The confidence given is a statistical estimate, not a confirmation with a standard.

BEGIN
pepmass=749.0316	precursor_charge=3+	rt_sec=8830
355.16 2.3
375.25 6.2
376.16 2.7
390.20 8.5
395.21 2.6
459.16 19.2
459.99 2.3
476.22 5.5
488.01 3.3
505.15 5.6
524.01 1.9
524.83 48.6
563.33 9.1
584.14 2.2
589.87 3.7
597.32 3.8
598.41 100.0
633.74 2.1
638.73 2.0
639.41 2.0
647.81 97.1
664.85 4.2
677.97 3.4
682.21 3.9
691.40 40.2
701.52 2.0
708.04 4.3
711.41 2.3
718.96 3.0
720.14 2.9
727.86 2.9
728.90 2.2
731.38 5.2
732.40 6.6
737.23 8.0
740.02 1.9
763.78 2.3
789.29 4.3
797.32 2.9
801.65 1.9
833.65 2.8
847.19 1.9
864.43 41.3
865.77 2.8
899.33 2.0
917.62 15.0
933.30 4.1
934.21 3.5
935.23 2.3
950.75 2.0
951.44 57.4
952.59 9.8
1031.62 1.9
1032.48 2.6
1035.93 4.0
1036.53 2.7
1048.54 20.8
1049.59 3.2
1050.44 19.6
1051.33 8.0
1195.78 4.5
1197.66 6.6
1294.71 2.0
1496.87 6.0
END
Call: (+229.16)-VFSPEQMFVSDPFDQSR
Match confidence: 0.99
Other possibilities: none in contention
Calculated mass: 2244.0724 Da
Precursor mass error: +0.2 ppm
Backbone bonds with an ion: 12 of 16
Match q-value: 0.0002
Protein: Uncharacterized protein (PAPYR_1766, A0ABQ8UR90)
Residues: 474-490
Observed mass: 2244.073 Da
Fragment ions:
375.25 → y6^2
390.20 → y3
459.16 → b6^2 or b2-NH3
505.15 → y4
524.83 → b7^2
563.33 → b3
598.41 → b8^2
647.81 → b9^2
664.85 → y11^2
691.40 → b10^2
731.38 → y6-H2O
732.40 → y6-NH3
789.29 → b5
797.32 → b12^2
864.43 → y7
917.62 → b6
951.44 → y8
952.59 → y8 13C
1032.48 → y9-H2O
1035.93 → b16^2
1048.54 → b7
1049.59 → b7 13C
1050.44 → y9
1051.33 → y9 13C
1195.78 → b8
1197.66 → y10
1294.71 → b9
1496.87 → b11

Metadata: The sample material stems from Paratrimastix pyriformis. Recorded for this sample: material: cells; tmt channels: differential centrifugation subcellular fractions (LOPIT). Cleaved with trypsin. The spectra come from Orbitrap Fusion, and fragmentation was by CID. The fragment scans are low resolution (about ±0.5 m/z).